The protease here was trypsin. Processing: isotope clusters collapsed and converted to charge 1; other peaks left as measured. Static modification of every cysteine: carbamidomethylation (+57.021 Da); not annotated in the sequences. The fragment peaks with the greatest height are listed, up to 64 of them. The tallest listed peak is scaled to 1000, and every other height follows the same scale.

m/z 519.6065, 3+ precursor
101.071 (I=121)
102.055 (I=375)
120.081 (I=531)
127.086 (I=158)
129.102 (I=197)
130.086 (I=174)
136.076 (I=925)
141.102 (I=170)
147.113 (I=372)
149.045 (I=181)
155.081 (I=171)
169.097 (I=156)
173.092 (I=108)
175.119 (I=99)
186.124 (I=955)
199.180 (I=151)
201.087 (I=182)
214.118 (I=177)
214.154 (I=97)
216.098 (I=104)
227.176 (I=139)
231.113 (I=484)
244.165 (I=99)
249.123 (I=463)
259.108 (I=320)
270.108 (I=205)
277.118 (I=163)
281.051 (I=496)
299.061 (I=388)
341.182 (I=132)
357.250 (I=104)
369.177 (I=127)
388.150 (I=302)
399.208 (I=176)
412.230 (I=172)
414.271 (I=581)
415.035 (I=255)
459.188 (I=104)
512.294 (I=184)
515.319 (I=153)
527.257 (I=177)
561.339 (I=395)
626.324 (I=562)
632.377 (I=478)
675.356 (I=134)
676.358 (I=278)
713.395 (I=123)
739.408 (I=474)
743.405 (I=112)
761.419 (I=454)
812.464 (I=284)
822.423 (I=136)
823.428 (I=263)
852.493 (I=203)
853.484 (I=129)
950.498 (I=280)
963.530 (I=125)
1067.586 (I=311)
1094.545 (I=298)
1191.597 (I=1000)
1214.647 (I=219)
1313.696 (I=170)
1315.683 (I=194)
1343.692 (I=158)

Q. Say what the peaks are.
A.
m/z 147.11: y1
m/z 412.23: y3
m/z 527.26: y4
m/z 626.32: y5
m/z 739.41: y6
m/z 852.49: y7
m/z 1067.59: y9
m/z 1214.65: y10
m/z 1343.69: y11
m/z 214.12: b2
m/z 129.10: y1-H2O
m/z 130.09: y1-NH3
m/z 963.53: y8-NH3
m/z 186.12: a2
m/z 101.07: Q immonium
m/z 102.06: E immonium
m/z 120.08: F immonium

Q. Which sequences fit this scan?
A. NVEFSQLIVDHQK
Reliability: high, 99%

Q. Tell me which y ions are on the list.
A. y1, y3, y4, y5, y6, y7, y9, y10 and y11.

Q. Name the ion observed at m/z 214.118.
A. At m/z 214.118 the ion is b2, which denotes the first 2 residues (NV), charge 1+.